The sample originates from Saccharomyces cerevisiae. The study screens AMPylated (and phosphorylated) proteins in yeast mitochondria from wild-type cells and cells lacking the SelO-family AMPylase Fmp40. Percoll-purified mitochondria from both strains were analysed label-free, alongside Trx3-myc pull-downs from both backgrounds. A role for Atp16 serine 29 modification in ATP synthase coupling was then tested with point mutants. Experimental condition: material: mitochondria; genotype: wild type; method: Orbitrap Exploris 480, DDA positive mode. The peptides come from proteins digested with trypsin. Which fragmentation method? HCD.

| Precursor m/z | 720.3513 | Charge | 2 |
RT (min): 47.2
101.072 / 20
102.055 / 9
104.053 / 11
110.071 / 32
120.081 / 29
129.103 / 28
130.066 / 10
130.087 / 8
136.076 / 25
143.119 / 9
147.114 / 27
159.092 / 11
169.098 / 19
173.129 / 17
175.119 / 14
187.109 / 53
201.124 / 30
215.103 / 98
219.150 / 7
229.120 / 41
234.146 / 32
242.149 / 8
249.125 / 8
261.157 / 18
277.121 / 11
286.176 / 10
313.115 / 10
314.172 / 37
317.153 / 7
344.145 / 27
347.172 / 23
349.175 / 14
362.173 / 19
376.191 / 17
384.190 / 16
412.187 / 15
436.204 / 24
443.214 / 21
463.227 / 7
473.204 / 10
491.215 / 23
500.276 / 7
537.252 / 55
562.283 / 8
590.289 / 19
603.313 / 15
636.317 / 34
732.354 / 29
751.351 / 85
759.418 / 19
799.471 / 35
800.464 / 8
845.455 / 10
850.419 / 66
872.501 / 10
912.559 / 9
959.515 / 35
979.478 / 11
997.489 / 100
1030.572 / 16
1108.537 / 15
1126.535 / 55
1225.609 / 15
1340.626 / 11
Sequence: VDVEFVDVTSDSK
Confidence: secure
Alternative assignments: none in contention
Chemical formula: C62H98N14O25; Calculated mass: 1438.6828 Da; Mass error: +3.7 ppm; Intensity explained: 69%; From protein: Mitochondrial metal transporter 2 (MMT2, Q08970); Protein's organism: Saccharomyces cerevisiae; Neutral mass: 1438.688 Da
Peaks accounted for: imm E at 102.06, imm F at 120.08, y1-H2O at 129.10, y1-NH3 at 130.09, y1 at 147.11, int VT-CO at 173.13, a2 at 187.11, int VT at 201.12, b2 at 215.10, int VE at 229.12, y2 at 234.15, int EF-CO at 249.13, int EF at 277.12, a3 at 286.18, b3 at 314.17, int DVE at 344.15, y3 at 349.18, int FVD at 362.17, int VEF at 376.19, y4 at 436.20, b4 at 443.21, int DVEF at 491.22, y5 at 537.25, b5 at 590.29, y6 at 636.32, y7 at 751.35, y8 at 850.42, y9-H2O at 979.48, y9 at 997.49, y10-H2O at 1108.54, y10 at 1126.54, y11 at 1225.61, y12 at 1340.63